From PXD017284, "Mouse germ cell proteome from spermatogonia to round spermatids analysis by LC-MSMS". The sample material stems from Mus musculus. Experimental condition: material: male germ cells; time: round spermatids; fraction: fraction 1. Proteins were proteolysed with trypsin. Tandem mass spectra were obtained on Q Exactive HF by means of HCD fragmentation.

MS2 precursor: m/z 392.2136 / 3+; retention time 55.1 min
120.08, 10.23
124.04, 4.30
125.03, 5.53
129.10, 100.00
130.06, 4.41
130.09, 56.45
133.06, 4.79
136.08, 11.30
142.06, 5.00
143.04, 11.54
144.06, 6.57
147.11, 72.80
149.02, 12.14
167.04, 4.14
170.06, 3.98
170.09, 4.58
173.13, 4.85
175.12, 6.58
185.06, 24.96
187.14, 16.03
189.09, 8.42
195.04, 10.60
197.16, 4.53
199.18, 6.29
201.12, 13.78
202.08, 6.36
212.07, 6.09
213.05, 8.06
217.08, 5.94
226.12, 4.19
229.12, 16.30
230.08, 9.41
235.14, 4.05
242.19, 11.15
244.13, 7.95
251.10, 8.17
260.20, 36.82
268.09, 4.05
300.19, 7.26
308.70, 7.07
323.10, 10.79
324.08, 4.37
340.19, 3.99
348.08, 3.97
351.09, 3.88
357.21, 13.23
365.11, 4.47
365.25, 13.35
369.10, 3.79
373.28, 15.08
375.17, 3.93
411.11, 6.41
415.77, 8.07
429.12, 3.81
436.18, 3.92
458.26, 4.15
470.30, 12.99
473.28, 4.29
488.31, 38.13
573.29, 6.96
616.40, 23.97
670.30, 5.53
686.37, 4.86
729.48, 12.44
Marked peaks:
147.11 → y1+ +K
260.20 → y2+ +L
373.28 → y3+ +L
187.14 → y3++
488.31 → y4+ +D
616.40 → y5+ +K
308.70 → y5++
729.48 → y6+ +L
365.25 → y6++
415.77 → y7++ +T
473.28 → y8++ +D
230.08 → b2+ +DN
129.10 → y1-H2O+
130.09 → y1-NH3+
242.19 → y2-H2O+
470.30 → y4-H2O+
300.19 → y5-NH3++
212.07 → b2-H2O+
213.05 → b2-NH3+
429.12 → b4-NH3+
670.30 → b6-NH3+
202.08 → a2+
189.09 → internal DT-CO
201.12 → internal DL-CO
217.08 → internal DT
229.12 → internal DL
244.13 → internal KD
357.21 → internal LKD
458.26 → internal DTLK
Best candidate: DNDTLKDLLK
Match probability: 99%
Modifications: none
Error: -4.4 ppm
Intensity explained: 70%
Source protein: Golgi reassembly-stacking protein 2 (Gorasp2, Q99JX3)
Position in protein: 51-60
Residues whose order the peaks leave open: D1-N2